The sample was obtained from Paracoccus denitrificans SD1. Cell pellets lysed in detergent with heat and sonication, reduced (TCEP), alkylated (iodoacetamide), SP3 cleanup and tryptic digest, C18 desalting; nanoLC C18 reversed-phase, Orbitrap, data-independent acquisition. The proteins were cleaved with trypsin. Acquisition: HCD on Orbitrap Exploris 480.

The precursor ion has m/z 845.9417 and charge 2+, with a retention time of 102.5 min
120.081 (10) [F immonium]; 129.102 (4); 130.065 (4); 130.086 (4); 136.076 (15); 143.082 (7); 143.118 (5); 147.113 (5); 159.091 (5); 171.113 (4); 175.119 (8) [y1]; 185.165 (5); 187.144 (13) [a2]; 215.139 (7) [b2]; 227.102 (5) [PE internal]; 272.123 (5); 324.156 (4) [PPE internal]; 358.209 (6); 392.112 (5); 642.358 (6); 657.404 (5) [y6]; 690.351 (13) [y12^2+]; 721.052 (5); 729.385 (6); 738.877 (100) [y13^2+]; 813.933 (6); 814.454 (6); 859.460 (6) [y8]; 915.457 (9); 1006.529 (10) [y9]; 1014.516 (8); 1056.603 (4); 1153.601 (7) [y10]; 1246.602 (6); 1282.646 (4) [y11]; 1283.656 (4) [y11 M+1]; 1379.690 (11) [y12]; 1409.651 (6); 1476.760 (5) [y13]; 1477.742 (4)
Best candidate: TLPPEFFSDLLQGAR (prob. 99%)
Mods: none
Molecular formula: C78H119N19O23
Calculated monoisotopic mass: 1689.8726 Da
Explained intensity: 60%
Bond coverage: 8 of 14
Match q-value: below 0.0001
Species: Paracoccus denitrificans
Neutral mass: 1689.869 Da
Stretches of unproven order: T1-L2, S8-D9, L10-A14